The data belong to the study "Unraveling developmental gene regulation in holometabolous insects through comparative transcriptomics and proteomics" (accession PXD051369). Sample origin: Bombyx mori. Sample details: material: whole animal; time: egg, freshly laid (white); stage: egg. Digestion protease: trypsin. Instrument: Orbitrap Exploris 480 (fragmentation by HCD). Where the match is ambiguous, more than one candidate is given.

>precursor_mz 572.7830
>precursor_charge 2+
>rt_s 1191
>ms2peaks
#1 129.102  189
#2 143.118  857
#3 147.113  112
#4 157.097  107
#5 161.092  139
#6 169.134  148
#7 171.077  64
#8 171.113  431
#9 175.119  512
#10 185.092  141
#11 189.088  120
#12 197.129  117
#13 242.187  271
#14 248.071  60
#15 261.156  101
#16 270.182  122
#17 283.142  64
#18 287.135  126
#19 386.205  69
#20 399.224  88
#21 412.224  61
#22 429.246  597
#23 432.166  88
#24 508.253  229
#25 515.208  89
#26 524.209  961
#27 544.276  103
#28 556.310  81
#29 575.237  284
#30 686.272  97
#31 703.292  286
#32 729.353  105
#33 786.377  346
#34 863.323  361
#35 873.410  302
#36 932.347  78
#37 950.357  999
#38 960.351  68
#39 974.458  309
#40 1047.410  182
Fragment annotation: 147.113 y1 +K | 261.156 y2 +N | 429.246 y4 +PA | 544.276 y5 +D | 729.353 y7 +GQ | 786.377 y8 +G | 873.410 y9 +S | 974.458 y10 +T | 171.113 b2 +AV | 129.102 y1-H2O | 412.224 y4-NH3 | 143.118 a2 | 283.142 internal PAN
Hits:
* AVTSGGQDPANK, secure
Modifications: none; Molecular formula: C46H77N15O19; Share of listed intensity explained: 38%; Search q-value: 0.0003; Taxon: Bombyx mori; Neutral mass: 1143.551 Da; Residues whose order the peaks leave open: A1-V2, G6-Q7, P9-A10